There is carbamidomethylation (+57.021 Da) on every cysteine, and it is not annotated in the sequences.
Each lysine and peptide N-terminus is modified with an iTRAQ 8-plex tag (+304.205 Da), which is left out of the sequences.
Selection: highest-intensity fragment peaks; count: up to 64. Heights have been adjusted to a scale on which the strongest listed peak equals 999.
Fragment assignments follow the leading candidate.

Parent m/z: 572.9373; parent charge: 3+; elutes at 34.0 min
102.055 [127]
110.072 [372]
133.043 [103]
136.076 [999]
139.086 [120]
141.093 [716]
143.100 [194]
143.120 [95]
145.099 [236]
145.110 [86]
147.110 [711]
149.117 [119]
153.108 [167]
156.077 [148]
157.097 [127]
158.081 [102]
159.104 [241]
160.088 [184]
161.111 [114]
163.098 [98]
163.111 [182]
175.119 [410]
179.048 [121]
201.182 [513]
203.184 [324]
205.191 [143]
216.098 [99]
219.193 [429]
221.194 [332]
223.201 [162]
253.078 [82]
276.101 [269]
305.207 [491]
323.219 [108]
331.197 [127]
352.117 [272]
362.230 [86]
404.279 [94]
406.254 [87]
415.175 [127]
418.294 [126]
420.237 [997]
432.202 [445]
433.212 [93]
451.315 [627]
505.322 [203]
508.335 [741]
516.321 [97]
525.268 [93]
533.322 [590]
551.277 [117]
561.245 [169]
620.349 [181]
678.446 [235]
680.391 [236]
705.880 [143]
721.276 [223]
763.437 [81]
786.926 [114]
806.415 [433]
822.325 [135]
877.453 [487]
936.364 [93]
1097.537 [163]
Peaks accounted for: 102.055 = imm E, 133.043 = imm C(cam), 175.119 = y1, 415.175 = y3-NH3, 420.237 = b1, 432.202 = y3, 505.322 = a2, 533.322 = b2, 561.245 = y4, 680.391 = b3, 721.276 = y5, 763.437 = b4-H2O, 822.325 = y6, 936.364 = y7
Assignment: DIFTNTCEPCR, very strong
Precursor mass error: -0.8 ppm | Backbone bonds with an ion: 9 of 10 | From protein: Putative basement membrane-specific heparan sulfate proteoglycan core protein isoform X11 (C7M84_005268, A0A3R7SUV3) | Location: 561-571 | Precursor neutral mass: 1715.790 Da

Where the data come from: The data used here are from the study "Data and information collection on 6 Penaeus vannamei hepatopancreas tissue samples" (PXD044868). This sample is of Penaeus vannamei origin. Sample conditions: material: hepatopancreas; treatment: white spot syndrome virus infection; time: 12 h post infection. Peptides were generated by digestion with trypsin. Acquisition instrument: Q Exactive HF.